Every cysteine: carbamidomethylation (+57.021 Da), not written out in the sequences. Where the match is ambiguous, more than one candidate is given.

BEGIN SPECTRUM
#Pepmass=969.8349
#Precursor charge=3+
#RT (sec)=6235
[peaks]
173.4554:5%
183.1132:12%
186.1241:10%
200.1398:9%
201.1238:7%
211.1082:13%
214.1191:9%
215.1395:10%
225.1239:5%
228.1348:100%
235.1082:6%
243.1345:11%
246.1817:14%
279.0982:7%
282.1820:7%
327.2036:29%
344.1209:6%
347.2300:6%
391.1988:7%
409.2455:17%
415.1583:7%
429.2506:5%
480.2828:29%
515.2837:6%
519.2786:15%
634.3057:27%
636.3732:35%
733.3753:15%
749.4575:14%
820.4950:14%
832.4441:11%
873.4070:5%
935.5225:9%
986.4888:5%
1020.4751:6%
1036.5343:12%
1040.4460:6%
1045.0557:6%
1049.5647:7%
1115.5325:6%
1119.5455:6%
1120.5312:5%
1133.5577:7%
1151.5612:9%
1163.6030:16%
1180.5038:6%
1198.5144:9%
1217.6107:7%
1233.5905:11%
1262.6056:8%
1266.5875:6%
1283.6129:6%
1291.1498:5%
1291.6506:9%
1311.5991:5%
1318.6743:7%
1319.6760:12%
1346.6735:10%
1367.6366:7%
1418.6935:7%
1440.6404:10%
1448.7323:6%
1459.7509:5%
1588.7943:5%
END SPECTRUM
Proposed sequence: INVFTEDGSRNILEGVNNDAIGVAYVK (0.99)
Modified residues: none
Calculated mass: 2906.4774 Da
Error: +1.9 ppm
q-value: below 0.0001
Source protein: Fe(3+) ions import ATP-binding protein FbpC (fbpC, Q8RGC8)
Position in protein: 345-371
Species: Fusobacterium nucleatum
Neutral mass: 2906.483 Da
Residues whose order the peaks leave open: I1-N2, T5-D7, G8-R10, G15-V16, G22-V23, V26-K27
Peak annotations: y2 (246.1817), y3 (409.2455), y4 (480.2828), y6 (636.3732), y7 (749.4575), y8 (820.4950), y9 (935.5225), y10 (1049.5647), y11 (1163.6030), y14 (1448.7323), y20^2+ (1045.0557), y23^2+ (1217.6107), y24^2+ (1291.1498), b2 (228.1348), b3 (327.2036), b10 (1119.5455), b11 (1233.5905), b12 (1346.6735), b13 (1459.7509), b14 (1588.7943), b2-NH3 (211.1082), a2 (200.1398), a12 (1318.6743), internal NV-CO (186.1241), internal NV (214.1191), internal LE-CO (215.1395), internal LE-H2O (225.1239), internal AY (235.1082), internal LE (243.1345), internal NND (344.1209), internal GVAY (391.1988), internal NNDA (415.1583), y24^2+ iso1 (1291.6506)

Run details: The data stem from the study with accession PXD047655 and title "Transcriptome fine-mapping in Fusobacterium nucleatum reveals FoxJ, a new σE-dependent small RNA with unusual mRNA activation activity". The material is from Fusobacterium nucleatum subsp. nucleatum ATCC 23726. Experimental condition: strain: ATCC 23726; material: cells; genome: NZ_CP028109.1. The proteins underwent trypsin digestion. The peptide ions were fragmented by HCD; the mass spectrometer was Orbitrap Fusion.